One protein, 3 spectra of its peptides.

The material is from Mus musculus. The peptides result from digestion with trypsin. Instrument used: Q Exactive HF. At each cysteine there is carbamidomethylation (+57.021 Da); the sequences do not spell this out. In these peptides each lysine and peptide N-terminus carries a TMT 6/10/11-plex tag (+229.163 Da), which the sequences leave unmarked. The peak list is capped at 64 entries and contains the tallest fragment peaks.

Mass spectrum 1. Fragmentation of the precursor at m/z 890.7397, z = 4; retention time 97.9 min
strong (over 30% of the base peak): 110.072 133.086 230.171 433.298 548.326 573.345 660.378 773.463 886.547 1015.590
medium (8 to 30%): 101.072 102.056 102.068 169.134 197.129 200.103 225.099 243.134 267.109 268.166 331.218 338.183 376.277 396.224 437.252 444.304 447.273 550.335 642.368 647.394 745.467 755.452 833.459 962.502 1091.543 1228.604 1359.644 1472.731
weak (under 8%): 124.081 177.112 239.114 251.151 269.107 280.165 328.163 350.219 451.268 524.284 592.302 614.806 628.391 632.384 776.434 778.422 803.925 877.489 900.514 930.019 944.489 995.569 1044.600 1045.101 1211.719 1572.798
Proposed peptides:
  TIESILEPVAQQISHLVIMHEEGEVDGK [0.99]
Annotated peaks: 376.28 (y1), 433.30 (y2), 548.33 (y3), 647.39 (y4), 776.43 (y5), 833.46 (y6), 962.50 (y7), 1091.54 (y8), 1228.60 (y9), 614.81 (y9²⁺), 1359.64 (y10), 1472.73 (y11), 331.22 (b1), 444.30 (b2), 573.35 (b3), 660.38 (b4), 773.46 (b5), 886.55 (b6), 1015.59 (b7), 1211.72 (b9), 1044.60 (b17²⁺), 944.49 (y7-H2O), 642.37 (b4-H2O), 755.45 (b5-H2O), 930.02 (b15-NH3²⁺), 632.38 (a4), 745.47 (a5), 169.13 (PV-CO internal), 197.13 (PV internal), 200.10 (AQ internal), 225.10 (SH internal), 239.11 (HE-CO internal), 243.13 (IE internal), 251.15 (HL internal), 267.11 (HE internal), 268.17 (PVA internal), 269.11 (MH internal), 328.16 (AQQ internal), 338.18 (ISH internal), 350.22 (HLV internal), 396.22 (PVAQ internal), 437.25 (SHLV internal), 451.27 (ISHL internal), 524.28 (PVAQQ internal), 101.07 (immonium Q), 102.06 (immonium E), 110.07 (immonium H), 230.17 (intact tag), 1045.10 (b17²⁺ M+1)

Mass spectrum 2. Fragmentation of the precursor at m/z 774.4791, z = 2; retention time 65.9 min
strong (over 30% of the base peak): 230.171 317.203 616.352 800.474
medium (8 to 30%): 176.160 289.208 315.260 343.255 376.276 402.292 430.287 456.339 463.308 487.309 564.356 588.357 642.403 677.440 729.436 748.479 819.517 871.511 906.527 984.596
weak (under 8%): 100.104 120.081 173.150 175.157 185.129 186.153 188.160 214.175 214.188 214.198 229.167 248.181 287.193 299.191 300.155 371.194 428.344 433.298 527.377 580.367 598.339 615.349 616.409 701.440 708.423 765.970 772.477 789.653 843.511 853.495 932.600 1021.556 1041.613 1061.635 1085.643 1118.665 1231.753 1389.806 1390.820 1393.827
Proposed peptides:
  SLGEIAALTSK [0.99]
Annotated peaks: 376.28 (y1), 463.31 (y2), 564.36 (y3), 677.44 (y4), 748.48 (y5), 819.52 (y6), 932.60 (y7), 1061.64 (y8), 1118.67 (y9), 1231.75 (y10), 317.20 (b1), 430.29 (b2), 487.31 (b3), 616.35 (b4), 729.44 (b5), 800.47 (b6), 871.51 (b7), 984.60 (b8), 1085.64 (b9), 598.34 (b4-H2O), 853.50 (b7-H2O), 289.21 (a1), 402.29 (a2), 588.36 (a4), 701.44 (a5), 772.48 (a6), 843.51 (a7), 765.97 (p-NH3²⁺), 185.13 (IA internal), 300.16 (LGE internal), 371.19 (GEIA internal), 230.17 (intact tag)
Likely also present: LLADPTGAFGK, charge 2, m/z 774.47; its peaks: 433.30 (y2), 456.34 (b2), 527.38 (b3), 580.37 (y3), 642.40 (b4), 708.42 (y5), 906.53 (y7), 1021.56 (y8)

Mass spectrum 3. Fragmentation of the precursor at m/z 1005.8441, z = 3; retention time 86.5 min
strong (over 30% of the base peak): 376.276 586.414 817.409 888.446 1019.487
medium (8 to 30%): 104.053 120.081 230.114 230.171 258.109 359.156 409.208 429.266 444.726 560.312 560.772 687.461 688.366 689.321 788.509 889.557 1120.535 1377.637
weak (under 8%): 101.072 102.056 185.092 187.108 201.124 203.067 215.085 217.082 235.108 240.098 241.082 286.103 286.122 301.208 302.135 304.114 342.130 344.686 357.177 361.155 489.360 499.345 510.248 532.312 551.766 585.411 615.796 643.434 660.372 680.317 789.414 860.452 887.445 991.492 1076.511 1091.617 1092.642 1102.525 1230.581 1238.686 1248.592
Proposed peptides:
  AQMQEAMTQEVSDVFSDTTTPIK [0.99]
Annotated peaks: 376.28 (y1), 489.36 (y2), 586.41 (y3), 687.46 (y4), 788.51 (y5), 889.56 (y6), 1091.62 (y8), 1238.69 (y9), 301.21 (b1), 429.27 (b2), 560.31 (b3), 688.37 (b4), 817.41 (b5), 888.45 (b6), 1019.49 (b7), 1120.54 (b8), 1248.59 (b9), 1377.64 (b10), 660.37 (y10-H2O²⁺), 1102.53 (b8-H2O), 1230.58 (b9-H2O), 532.31 (a3), 789.41 (a5), 860.45 (a6), 991.49 (a7), 187.11 (VS internal), 203.07 (SD internal), 217.08 (DT internal), 230.11 (TQ internal), 235.11 (FS internal), 240.10 (QE-H2O internal), 258.11 (QE internal), 286.10 (SDT-H2O internal), 302.14 (VSD internal), 304.11 (SDT internal), 357.18 (QEV internal), 359.16 (TQE internal), 361.16 (MTQ internal), 101.07 (immonium Q), 102.06 (immonium E), 104.05 (immonium M), 120.08 (immonium F), 230.17 (intact tag)

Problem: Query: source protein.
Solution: Vinculin (Vcl, Q64727).

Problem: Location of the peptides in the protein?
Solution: TIESILEPVAQQISHLVIMHEEGEVDGK (8-35), SLGEIAALTSK (434-444), AQMQEAMTQEVSDVFSDTTTPIK (585-607).

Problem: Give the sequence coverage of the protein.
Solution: Sequence coverage: 62/1066 residues, 6%.